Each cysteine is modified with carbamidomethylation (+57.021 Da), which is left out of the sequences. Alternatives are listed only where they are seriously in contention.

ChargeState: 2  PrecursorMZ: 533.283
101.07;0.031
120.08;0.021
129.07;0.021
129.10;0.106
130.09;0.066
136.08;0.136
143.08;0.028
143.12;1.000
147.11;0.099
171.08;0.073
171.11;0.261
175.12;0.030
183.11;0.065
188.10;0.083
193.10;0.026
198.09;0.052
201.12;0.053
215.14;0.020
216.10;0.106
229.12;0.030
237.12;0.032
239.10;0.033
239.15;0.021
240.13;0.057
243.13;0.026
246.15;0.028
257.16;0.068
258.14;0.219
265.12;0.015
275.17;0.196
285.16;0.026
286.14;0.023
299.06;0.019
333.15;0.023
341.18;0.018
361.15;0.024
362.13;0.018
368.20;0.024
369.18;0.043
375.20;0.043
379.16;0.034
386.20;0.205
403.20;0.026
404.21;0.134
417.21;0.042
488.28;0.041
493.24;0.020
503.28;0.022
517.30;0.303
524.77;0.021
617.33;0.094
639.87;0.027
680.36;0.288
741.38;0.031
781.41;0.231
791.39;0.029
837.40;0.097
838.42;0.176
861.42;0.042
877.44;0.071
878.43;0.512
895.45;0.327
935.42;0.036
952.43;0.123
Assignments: Q immonium (101.07), y1-18 (129.10), y1-17 (130.09), Y immonium (136.08), a2 (143.12), y1 (147.11), b2 (171.11), NT-28 internal (188.10), NT-18 internal (198.09), LE-28 internal (215.14), NT internal (216.10), TY-28 internal (237.12), LE internal (243.13), a3 (257.16), y2-17 (258.14), TY internal (265.12), y2 (275.17), b3 (285.16), NTY-18 internal (361.15), b4-18 (368.20), b4-17 (369.18), NTY internal (379.16), b4 (386.20), y3 (404.21), y4 (517.30), precursor-17(2+) (524.77), y5 (680.36), y6 (781.41), b7 (791.39), y7-18 (877.44), y7-17 (878.43), y7 (895.45)
Peptide call: GLNTYLEQK
Match confidence: near certain
Theoretical neutral mass: 1064.5502 Da
Backbone bonds with an ion: 7 of 8
Protein match: Dynein, axonemal, heavy chain 3, isoform D (Dnah3, Q9VZ77)
Residues: 1383-1391
Organism: Drosophila melanogaster
Order not fixed by the main ion series: G1-L2

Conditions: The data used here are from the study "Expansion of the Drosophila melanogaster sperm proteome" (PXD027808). Sample organism: Drosophila melanogaster. Sample details: strain: w1118; material: sperm from seminal vesicles; time: 7 days old; medium: cornmeal medium. Digested with trypsin. Data acquired on Q Exactive.